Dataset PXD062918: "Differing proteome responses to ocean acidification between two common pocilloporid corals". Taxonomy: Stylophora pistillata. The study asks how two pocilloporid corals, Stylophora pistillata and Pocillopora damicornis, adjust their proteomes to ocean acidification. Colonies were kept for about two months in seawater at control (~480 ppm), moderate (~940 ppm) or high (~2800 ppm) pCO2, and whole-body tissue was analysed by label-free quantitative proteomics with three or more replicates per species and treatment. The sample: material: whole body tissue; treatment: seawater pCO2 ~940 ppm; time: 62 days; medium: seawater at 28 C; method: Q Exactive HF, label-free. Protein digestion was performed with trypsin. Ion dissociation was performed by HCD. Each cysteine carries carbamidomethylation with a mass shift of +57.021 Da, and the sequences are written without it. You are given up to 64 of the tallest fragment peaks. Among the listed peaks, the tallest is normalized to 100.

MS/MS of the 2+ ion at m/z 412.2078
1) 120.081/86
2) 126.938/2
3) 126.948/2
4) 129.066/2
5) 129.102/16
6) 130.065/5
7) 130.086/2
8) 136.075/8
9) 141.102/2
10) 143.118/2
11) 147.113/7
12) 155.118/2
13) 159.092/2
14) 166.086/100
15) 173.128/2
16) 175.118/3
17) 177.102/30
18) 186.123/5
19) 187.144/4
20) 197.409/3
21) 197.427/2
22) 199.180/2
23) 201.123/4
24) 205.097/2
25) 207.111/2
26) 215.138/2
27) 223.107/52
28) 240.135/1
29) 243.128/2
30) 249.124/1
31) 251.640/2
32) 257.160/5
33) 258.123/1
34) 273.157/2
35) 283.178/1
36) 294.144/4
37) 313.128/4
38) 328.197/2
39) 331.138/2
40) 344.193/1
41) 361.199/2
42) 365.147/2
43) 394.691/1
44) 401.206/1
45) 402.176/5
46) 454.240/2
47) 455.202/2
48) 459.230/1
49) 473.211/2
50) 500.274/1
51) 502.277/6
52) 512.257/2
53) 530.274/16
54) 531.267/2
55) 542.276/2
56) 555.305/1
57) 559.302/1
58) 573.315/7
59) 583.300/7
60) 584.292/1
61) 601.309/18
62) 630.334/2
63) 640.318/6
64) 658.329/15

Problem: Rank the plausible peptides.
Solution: KGSWAAGF (almost certain, 99%)

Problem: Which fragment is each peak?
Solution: 166.086: y1 +F, 223.107: y2 +G, 294.144: y3 +A, 186.123: b2 +KG, 273.157: b3 +S, 459.230: b4 +W, 530.274: b5 +A, 601.309: b6 +A, 658.329: b7 +G, 205.097: y2-H2O, 512.257: b5-H2O, 583.300: b6-H2O, 640.318: b7-H2O, 502.277: a5, 573.315: a6, 630.334: a7, 129.066: internal AG, 258.123: internal WA, 313.128: internal GSW-H2O, 331.138: internal GSW, 402.176: internal GSWA, 120.081: Imm-F, 159.092: Imm-W